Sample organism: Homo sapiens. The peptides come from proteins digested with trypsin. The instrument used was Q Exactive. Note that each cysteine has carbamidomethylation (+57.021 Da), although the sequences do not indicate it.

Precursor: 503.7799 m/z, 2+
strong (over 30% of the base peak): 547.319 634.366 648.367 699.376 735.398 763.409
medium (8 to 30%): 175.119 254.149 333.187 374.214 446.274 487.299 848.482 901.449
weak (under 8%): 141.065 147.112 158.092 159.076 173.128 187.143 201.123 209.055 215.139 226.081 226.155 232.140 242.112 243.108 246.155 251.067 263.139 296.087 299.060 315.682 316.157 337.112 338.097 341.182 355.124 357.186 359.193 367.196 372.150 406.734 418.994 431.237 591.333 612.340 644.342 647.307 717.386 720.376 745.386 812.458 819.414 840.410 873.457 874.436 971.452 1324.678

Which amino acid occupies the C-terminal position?
R, that is, arginine.

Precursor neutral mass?
In daltons, 1005.545, from (m/z − 1.00728) × 2.

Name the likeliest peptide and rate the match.
#1 GTLSTTITGR: 99%

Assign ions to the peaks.
141.065 [b2-H2O] | 158.092 [y1-NH3] | 159.076 [b2] | 173.128 [LS-CO internal] | 175.119 [y1] | 187.143 [TL-CO internal] | 201.123 [LS internal] | 215.139 [TL internal] | 232.140 [y2] | 254.149 [b3-H2O] | 315.682 [y6-H2O^2] | 316.157 [y3-NH3] | 333.187 [y3] | 341.182 [b4-H2O] | 359.193 [b4] | 446.274 [y4] | 547.319 [y5] | 648.367 [y6] | 717.386 [y7-H2O] | 735.398 [y7] | 848.482 [y8]

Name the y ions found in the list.
y1, y2, y3, y4, y5, y6, y7 and y8.

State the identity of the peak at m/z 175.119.
Assignment for m/z 175.119: y1, i.e. the last residue (R), charge 1+.

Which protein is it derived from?
Apolipoprotein(a) (LPA, P08519), residues 1398 to 1407.